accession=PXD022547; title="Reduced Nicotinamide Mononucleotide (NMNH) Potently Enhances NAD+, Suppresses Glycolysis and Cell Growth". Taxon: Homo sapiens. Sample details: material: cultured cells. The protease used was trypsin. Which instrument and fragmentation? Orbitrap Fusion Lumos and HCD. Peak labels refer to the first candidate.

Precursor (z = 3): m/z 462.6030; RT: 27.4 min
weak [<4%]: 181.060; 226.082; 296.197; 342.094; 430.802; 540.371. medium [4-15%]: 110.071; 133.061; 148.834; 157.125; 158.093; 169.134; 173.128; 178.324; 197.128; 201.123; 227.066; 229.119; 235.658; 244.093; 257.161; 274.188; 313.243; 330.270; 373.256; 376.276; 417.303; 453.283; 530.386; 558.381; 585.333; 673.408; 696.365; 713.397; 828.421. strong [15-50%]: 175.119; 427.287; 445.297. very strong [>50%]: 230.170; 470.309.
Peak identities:
y1-NH3 158.093
int(PV-CO) 169.134
int(SL-CO) 173.128
y1 175.119
int(PV) 197.128
int(SL) 201.123
int(LD) 229.119
cleaved tag 230.170
y4(2+) 235.658
int(DQ) 244.093
y2-NH3 257.161
y2 274.188
int(PVV) 296.197
a1 330.270
y3 373.256
a2 417.303
b2-H2O 427.287
b2 445.297
y4-NH3 453.283
y4 470.309
a3 530.386
b3-H2O 540.371
b3 558.381
y5 585.333
b4 673.408
y6-NH3 696.365
y6 713.397
y7 828.421
Rank 1: K[TMT6plex]SLDQDPVVR
Assignment confidence: strong, 90%
Could also be: [TMT6plex]-KSLDQDPVVR, very weak, 10%
Same sequence; the site is what is uncertain.
Formula: C57[13C]4H105N16[15N]O19
Theoretical neutral mass: 1384.7877 Da
Precursor mass error: -0.4 ppm
Backbone bonds with an ion: 8 of 9
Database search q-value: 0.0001
From protein: Heat shock protein 105 kDa (HSPH1, Q92598)
Location: 772-781
Taxon: Homo sapiens
Neutral mass: 1384.787 Da
Residues the ladder does not order: K1-S2